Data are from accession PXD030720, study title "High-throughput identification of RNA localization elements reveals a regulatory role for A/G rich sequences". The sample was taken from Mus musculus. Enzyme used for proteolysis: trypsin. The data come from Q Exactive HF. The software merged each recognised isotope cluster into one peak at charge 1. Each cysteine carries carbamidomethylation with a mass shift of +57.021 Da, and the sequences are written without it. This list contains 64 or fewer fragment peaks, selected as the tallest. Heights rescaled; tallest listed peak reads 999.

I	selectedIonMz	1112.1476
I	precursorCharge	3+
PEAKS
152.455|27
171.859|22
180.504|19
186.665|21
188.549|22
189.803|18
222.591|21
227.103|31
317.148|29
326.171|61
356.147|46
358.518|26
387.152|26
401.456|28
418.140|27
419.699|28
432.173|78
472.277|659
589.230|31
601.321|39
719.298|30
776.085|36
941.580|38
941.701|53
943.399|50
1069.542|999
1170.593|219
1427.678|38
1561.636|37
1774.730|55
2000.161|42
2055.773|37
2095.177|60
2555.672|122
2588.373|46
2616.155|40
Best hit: GSAESPDEGITTTEGEGECEQTPEELEPVEK
Confidence: 90%
PTMs: only the fixed ones
Calculated monoisotopic mass: 3333.4202 Da
Cleavages seen: 8 of 30
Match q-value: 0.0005
From protein: Microtubule-associated protein 1B (Map1b, P14873)
Location: 884-914
Observed mass: 3333.421 Da
Residues the ladder does not order: G1-S5, P6-I10, T11-E16, G17-C19, E20-Q21, P23-L26, P28-K31
Peak identities:
mz,ion
1069.542,y9
472.277,y4
1170.593,y10
432.173,b5
326.171,EPV internal
943.399,b10
356.147,PEE internal
601.321,y5
1427.678,y12
1561.636,b16
227.103,PE internal
418.140,CEQ internal